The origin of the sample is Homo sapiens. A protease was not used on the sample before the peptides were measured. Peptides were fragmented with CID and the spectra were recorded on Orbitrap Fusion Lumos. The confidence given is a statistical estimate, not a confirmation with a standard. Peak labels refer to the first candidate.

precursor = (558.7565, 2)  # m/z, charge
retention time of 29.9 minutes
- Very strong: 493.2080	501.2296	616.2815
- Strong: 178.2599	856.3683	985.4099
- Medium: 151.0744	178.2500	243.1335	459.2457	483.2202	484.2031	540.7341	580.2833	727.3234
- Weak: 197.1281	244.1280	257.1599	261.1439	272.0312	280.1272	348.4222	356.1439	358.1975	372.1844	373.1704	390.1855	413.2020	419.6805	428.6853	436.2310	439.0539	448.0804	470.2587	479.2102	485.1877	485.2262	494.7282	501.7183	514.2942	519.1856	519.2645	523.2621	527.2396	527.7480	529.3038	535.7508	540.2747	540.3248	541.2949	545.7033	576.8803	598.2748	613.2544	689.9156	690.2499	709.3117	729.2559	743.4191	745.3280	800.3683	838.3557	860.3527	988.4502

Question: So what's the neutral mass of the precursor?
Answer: 1115.498 Da, calculated as (m/z − 1.00728) × 2.

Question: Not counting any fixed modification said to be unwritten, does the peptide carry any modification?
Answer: No, none.

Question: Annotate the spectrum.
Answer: 261.14: y2 +EL, 390.19: y3 +E, 616.28: y5 +PE, 745.33: y6 +E, 860.35: y7 +D, 988.45: y8 +K, 494.73: y8²⁺, 257.16: b3 +GAK, 372.18: b4 +D, 501.23: b5 +E, 598.27: b6 +P, 727.32: b7 +E, 856.37: b8 +E, 428.69: b8²⁺, 985.41: b9 +E, 493.21: b9²⁺, 243.13: y2-H2O, 483.22: b5-H2O, 484.20: b5-NH3, 709.31: b7-H2O, 838.36: b8-H2O, 419.68: b8-H2O²⁺, 244.13: internal-KD, 356.14: internal-EPE, 373.17: internal-KDE, 485.19: internal-EPEE

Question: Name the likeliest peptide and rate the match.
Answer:
1) GAKDEPEEEL 0.99

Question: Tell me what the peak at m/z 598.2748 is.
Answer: m/z 598.2748 is assigned as b6, that is, the first 6 residues (GAKDEP), charge 1+.

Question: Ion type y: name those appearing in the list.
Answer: y2, y3, y5, y6, y7 and y8.

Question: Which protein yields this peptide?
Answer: Treacle protein (TCOF1, Q13428), residues 1412 to 1421.